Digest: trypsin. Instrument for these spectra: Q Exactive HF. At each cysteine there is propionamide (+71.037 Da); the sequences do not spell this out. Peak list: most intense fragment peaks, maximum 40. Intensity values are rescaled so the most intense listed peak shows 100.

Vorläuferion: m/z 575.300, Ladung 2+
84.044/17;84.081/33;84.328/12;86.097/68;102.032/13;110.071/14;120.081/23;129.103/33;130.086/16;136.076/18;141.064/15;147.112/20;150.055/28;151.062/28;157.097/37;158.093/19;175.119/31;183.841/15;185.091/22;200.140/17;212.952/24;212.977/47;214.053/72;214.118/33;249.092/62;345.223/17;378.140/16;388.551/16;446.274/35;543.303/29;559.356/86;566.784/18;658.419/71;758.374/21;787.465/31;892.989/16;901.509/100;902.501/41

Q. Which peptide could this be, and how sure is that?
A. TM(ox)NEVITGIR
Estimated probability: 0.99

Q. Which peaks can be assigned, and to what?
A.
m/z 175.119: y1
m/z 345.223: y3
m/z 446.274: y4
m/z 559.356: y5
m/z 658.419: y6
m/z 787.465: y7
m/z 901.509: y8
m/z 249.092: b2
m/z 158.093: y1-NH3
m/z 185.091: b2-CH4SO
m/z 543.303: parent-CH4SO++
m/z 566.784: parent-NH3++
m/z 84.044: imm. E-H2O
m/z 86.097: imm. L/I

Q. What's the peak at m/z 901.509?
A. m/z 901.509 = y8; the last 8 residues (NEVITGIR), charge 1+.

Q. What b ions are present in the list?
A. b2.

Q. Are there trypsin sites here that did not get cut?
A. No site was missed.